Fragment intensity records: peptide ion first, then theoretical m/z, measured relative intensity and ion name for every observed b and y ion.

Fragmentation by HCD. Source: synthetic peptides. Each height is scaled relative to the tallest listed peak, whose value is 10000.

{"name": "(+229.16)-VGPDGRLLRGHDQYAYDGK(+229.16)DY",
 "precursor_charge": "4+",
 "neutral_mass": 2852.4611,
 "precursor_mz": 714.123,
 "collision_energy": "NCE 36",
 "msms": [[182.08, 125, "y(1)+"], [297.11, 125, "y(2)+"], [329.24, 1125, "b(1)+"], [386.26, 625, "b(2)+"], [406.23, 750, "b(6)++"], [463.28, 375, "b(11)+++"], [495.24, 125, "y(6)++"], [501.62, 6001, "b(12)+++"], [544.30, 750, "b(13)+++"], [598.34, 10000, "b(4)+"], [598.66, 500, "b(14)+++"], [622.34, 750, "b(15)+++"], [654.37, 250, "y(3)+"], [676.69, 250, "b(16)+++"], [694.41, 125, "b(11)++"], [711.39, 2125, "y(4)+"], [715.03, 1375, "b(17)+++"], [751.92, 375, "b(12)++"], [752.72, 7251, "y(17)+++"], [826.41, 875, "y(5)+"], [989.48, 625, "y(6)+"], [1022.01, 125, "y(15)++"], [1060.51, 375, "y(7)+"]]}

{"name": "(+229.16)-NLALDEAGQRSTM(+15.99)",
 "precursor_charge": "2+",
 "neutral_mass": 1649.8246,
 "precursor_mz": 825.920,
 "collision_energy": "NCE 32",
 "msms": [[166.05, 900, "y(1)+"], [267.10, 600, "y(2)+"], [344.21, 5498, "b(1)+"], [354.13, 400, "y(3)+"], [457.30, 4600, "b(2)+"], [510.23, 300, "y(4)+"], [528.33, 4600, "b(3)+"], [638.29, 200, "y(5)+"], [641.42, 2500, "b(4)+"], [649.36, 2700, "b(10)++"], [692.87, 1000, "b(11)++"], [695.31, 500, "y(6)+"], [743.40, 2500, "b(12)++"], [756.45, 10000, "b(5)+"], [766.35, 1400, "y(7)+"], [885.49, 3401, "b(6)+"], [895.39, 3301, "y(8)+"], [956.53, 2000, "b(7)+"], [1010.42, 900, "y(9)+"], [1013.55, 900, "b(8)+"], [1123.50, 800, "y(10)+"], [1141.61, 1000, "b(9)+"], [1194.54, 1100, "y(11)+"], [1307.63, 600, "y(12)+"]]}

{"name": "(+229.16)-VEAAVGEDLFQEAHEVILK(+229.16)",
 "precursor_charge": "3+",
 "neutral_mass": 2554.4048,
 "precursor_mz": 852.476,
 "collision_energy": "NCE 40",
 "msms": [[329.24, 1600, "b(1)+"], [376.28, 5498, "y(1)+"], [458.28, 2300, "b(2)+"], [484.31, 800, "y(6)++"], [489.36, 5298, "y(2)+"], [529.32, 2500, "b(3)+"], [600.36, 6201, "b(4)+"], [602.44, 4800, "y(3)+"], [699.42, 5601, "b(5)+"], [701.51, 4800, "y(4)+"], [721.91, 100, "y(10)++"], [756.45, 1700, "b(6)+"], [778.46, 100, "y(11)++"], [830.55, 4099, "y(5)+"], [863.44, 600, "b(14)++"], [885.49, 1400, "b(7)+"], [927.96, 900, "b(15)++"], [967.61, 2000, "y(6)+"], [977.49, 300, "b(16)++"], [1000.51, 10000, "b(8)+"], [1038.65, 900, "y(7)+"], [1113.60, 3999, "b(9)+"], [1167.69, 500, "y(8)+"], [1260.67, 1801, "b(10)+"], [1295.75, 300, "y(9)+"], [1388.73, 800, "b(11)+"], [1442.82, 200, "y(10)+"], [1517.77, 1100, "b(12)+"], [1588.81, 1000, "b(13)+"]]}

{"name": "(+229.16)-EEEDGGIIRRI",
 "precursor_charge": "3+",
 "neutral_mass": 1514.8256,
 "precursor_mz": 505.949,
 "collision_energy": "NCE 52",
 "msms": [[132.10, 309, "y(1)+"], [222.66, 515, "y(3)++"], [279.20, 412, "y(4)++"], [288.20, 3093, "y(2)+"], [335.74, 103, "y(5)++"], [359.21, 10000, "b(1)+"], [364.25, 309, "y(6)++"], [392.76, 928, "y(7)++"], [444.30, 309, "y(3)+"], [488.26, 8350, "b(2)+"], [557.39, 103, "y(4)+"], [617.30, 2886, "b(3)+"], [732.32, 1855, "b(4)+"], [784.52, 103, "y(7)+"], [789.35, 928, "b(5)+"], [846.37, 721, "b(6)+"]]}

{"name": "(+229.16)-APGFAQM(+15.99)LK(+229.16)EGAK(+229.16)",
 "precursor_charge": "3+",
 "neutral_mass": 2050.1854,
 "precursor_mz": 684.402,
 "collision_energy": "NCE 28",
 "msms": [[301.21, 10000, "b(1)+"], [504.33, 2856, "y(3)+"], [876.00, 7144, "y(12)++"]]}

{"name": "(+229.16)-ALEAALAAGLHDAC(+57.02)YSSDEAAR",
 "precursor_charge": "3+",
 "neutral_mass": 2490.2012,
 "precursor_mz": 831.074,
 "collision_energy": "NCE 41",
 "msms": [[175.12, 2700, "y(1)+"], [246.16, 400, "y(2)+"], [301.21, 1801, "b(1)+"], [317.19, 1700, "y(3)+"], [414.29, 1400, "b(2)+"], [446.24, 3999, "y(4)+"], [543.33, 3501, "b(3)+"], [561.26, 400, "y(5)+"], [614.37, 5298, "b(4)+"], [624.37, 300, "b(11)++"], [648.29, 500, "y(6)+"], [681.88, 1300, "b(12)++"], [685.41, 10000, "b(5)+"], [691.28, 500, "y(12)++"], [717.40, 400, "b(13)++"], [735.33, 1200, "y(7)+"], [797.42, 100, "b(14)++"], [798.49, 4500, "b(6)+"], [869.53, 3000, "b(7)+"], [898.39, 1200, "y(8)+"], [940.57, 1600, "b(8)+"], [997.59, 2500, "b(9)+"], [1058.42, 1100, "y(9)+"], [1110.67, 300, "b(10)+"], [1129.46, 2600, "y(10)+"], [1244.48, 2100, "y(11)+"], [1381.54, 500, "y(12)+"], [1494.63, 100, "y(13)+"], [1693.72, 100, "y(16)+"]]}

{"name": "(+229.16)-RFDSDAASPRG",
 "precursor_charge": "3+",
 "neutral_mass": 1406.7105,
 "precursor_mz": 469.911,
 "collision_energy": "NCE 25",
 "msms": [[324.69, 10000, "b(3)++"], [425.72, 6001, "b(5)++"], [558.30, 3999, "y(6)+"], [760.36, 2000, "y(8)+"]]}

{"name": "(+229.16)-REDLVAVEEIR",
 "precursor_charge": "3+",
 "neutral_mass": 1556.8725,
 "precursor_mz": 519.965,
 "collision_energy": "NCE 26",
 "msms": [[288.20, 4443, "y(2)+"], [315.67, 7778, "b(3)++"], [421.75, 1111, "b(5)++"], [457.27, 1111, "b(6)++"], [506.80, 1111, "b(7)++"], [571.32, 2222, "b(8)++"], [635.85, 10000, "b(9)++"], [716.39, 2222, "y(6)+"], [928.55, 4443, "y(8)+"]]}